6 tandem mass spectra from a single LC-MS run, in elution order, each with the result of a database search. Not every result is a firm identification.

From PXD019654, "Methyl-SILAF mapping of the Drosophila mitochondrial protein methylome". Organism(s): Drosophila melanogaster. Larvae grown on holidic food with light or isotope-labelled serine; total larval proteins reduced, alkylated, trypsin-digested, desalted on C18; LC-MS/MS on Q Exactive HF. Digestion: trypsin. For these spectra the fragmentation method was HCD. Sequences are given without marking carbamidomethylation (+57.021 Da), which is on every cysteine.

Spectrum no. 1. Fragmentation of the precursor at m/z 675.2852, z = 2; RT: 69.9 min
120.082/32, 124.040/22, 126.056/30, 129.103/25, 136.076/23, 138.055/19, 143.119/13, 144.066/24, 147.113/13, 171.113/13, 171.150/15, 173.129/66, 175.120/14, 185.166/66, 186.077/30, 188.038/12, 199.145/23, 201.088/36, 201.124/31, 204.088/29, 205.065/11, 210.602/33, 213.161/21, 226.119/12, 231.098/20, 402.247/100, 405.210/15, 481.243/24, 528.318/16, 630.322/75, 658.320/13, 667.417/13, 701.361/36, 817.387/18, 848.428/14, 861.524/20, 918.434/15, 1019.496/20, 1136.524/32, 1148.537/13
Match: GM[Oxidation]ECEFVGYNK
Match confidence: strong, 90%
Calculated mass: 1348.5428 Da | Explained intensity: 12%
Fragment matches: {"y1": 147.113, "y4": 481.243, "b2": 205.065, "y1-H2O": 129.103, "imm. F": 120.082, "imm. Y": 136.076}

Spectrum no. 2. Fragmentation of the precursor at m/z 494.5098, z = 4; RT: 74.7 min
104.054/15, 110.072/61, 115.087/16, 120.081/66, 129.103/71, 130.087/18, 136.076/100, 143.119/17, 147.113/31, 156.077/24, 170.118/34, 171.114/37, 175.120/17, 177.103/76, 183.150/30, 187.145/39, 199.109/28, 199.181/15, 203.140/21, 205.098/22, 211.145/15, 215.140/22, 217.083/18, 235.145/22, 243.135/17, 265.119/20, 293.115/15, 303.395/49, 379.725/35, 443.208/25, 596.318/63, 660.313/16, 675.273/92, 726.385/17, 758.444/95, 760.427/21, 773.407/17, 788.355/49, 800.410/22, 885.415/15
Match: SNAHLTYSETLPEKGLSK
Match confidence: weak, 60%
Could also be: something else - weak, 40%
Fragment matches: {"y1": 147.113, "y7": 758.444, "y7++": 379.725, "y1-H2O": 129.103, "y1-NH3": 130.087, "imm. H": 110.072, "imm. Y": 136.076}

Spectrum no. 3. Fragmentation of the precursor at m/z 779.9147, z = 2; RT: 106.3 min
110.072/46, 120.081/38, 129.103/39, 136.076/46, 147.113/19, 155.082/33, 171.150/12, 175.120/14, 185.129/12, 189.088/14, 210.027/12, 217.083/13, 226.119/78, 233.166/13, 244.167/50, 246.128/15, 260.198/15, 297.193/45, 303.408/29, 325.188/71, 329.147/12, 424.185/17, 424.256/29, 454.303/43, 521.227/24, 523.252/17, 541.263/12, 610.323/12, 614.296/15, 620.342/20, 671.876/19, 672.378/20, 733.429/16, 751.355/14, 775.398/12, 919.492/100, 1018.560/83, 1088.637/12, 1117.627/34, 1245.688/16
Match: DTPGAVVGEITFQPK
Match confidence: very strong, 99%
Calculated mass: 1557.8039 Da | Explained intensity: 65%
Fragment matches: {"y1": 147.113, "y2": 244.167, "y5": 620.342, "y6": 733.429, "y8": 919.492, "y9": 1018.560, "y10": 1117.627, "y12": 1245.688, "y13++": 671.876, "b2": 217.083, "b6": 541.263, "y1-H2O": 129.103, "b5-H2O": 424.185, "b6-H2O": 523.252, "a2": 189.088, "internal PG": 155.082, "internal QP": 226.119, "internal PGAV": 325.188, "internal PGAVV": 424.256, "imm. F": 120.081, "y13++ 13C": 672.378}

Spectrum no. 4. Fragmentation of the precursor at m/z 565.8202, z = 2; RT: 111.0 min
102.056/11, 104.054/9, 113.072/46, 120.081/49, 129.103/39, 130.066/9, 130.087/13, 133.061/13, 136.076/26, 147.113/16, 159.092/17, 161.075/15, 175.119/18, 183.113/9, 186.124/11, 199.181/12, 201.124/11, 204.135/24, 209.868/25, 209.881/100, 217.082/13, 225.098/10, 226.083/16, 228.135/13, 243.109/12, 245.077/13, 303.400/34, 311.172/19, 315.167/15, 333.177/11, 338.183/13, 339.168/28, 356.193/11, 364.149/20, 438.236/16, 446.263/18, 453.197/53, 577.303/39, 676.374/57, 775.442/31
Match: QNLVVMLEGK
Match confidence: very strong, 99%
Calculated mass: 1129.6165 Da | Explained intensity: 44%
Fragment matches: {"y1": 147.113, "y2": 204.135, "y3": 333.177, "y4": 446.263, "y5": 577.303, "y6": 676.374, "y7": 775.442, "b2": 243.109, "b3": 356.193, "y1-H2O": 129.103, "y1-NH3": 130.087, "y2-H2O": 186.124, "y3-H2O": 315.167, "b2-H2O": 225.098, "b2-NH3": 226.083, "b3-H2O": 338.183, "b3-NH3": 339.168, "b4-NH3": 438.236, "imm. E": 102.056, "imm. M": 104.054}

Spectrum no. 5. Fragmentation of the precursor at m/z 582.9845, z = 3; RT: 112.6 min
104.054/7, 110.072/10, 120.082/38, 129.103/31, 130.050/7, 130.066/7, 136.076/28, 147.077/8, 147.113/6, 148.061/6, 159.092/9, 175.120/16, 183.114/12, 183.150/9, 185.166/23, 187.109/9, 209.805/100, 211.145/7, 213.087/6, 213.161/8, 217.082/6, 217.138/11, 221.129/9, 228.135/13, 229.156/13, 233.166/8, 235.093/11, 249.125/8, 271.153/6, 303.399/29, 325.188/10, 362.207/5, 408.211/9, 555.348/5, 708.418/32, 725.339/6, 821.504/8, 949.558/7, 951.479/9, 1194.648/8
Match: INDPLNMQLPSHLVR
Match confidence: strong, 90%
Calculated mass: 1745.9247 Da | Explained intensity: 18%
Fragment matches: {"y1": 175.120, "y6": 708.418, "y7": 821.504, "y8": 949.558, "y10": 1194.648, "b2": 228.135, "imm. M": 104.054, "imm. H": 110.072}

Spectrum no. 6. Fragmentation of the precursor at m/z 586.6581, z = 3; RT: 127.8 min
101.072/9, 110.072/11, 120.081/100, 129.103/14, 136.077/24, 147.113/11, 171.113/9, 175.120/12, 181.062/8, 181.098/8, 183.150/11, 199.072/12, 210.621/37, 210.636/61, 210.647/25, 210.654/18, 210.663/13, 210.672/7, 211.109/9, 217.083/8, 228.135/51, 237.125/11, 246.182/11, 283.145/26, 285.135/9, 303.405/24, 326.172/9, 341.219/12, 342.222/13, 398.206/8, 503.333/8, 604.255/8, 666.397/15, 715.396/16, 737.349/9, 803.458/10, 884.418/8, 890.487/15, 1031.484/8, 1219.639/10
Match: LNTPLDTLSHYLSKR
Match confidence: very strong, 99%
Calculated mass: 1756.9472 Da | Explained intensity: 28%
Fragment matches: {"y1": 175.120, "y4": 503.333, "y5": 666.397, "y6": 803.458, "y7": 890.487, "y10": 1219.639, "y12++": 715.396, "b2": 228.135, "b2-NH3": 211.109, "internal PLD": 326.172, "imm. H": 110.072, "imm. Y": 136.077}